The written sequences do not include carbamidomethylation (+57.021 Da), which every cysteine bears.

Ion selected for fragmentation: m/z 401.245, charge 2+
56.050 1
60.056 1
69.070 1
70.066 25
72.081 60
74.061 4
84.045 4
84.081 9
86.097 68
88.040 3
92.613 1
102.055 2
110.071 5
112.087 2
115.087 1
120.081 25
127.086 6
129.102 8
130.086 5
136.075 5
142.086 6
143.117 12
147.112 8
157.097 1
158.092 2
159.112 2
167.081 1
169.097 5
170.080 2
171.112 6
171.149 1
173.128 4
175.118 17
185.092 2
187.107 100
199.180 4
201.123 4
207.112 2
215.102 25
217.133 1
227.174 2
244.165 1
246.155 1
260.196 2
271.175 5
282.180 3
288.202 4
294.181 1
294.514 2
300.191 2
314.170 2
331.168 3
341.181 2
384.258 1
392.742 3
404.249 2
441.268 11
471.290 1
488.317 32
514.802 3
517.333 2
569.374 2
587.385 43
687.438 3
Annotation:
| m/z | ion |
|---|---|
| 175.12 | y1 +R |
| 288.20 | y2 +L |
| 488.32 | y4 +SL |
| 587.39 | y5 +V |
| 215.10 | b2 +DV |
| 314.17 | b3 +V |
| 158.09 | y1-NH3 |
| 271.18 | y2-NH3 |
| 384.26 | y3-NH3 |
| 471.29 | y4-NH3 |
| 569.37 | y5-H2O |
| 88.04 | a1 |
| 187.11 | a2 |
| 173.13 | int. SL-CO |
| 199.18 | int. LL-CO |
| 201.12 | int. SL |
| 227.17 | int. LL |
| 282.18 | int. VSL-H2O |
| 300.19 | int. VSL |
| 72.08 | imm V |
| 86.10 | imm L/I |
| 112.09 | imm R-NH3 |
Sequences that fit:
1. DVVSLLR - 0.90
Chemical formula: C35H64N10O11; Share of listed intensity explained: 67%; Protein's organism: Sparus aurata; Precursor neutral mass: 800.475 Da; Order taken from the database: D1-V2, S4-L5

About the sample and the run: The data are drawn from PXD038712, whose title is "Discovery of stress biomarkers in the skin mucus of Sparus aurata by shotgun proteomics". Organism of origin: Sparus aurata. Conditions of this sample: material: skin mucus; treatment: hypoxia. Enzyme: trypsin. Instrument of acquisition: Q Exactive.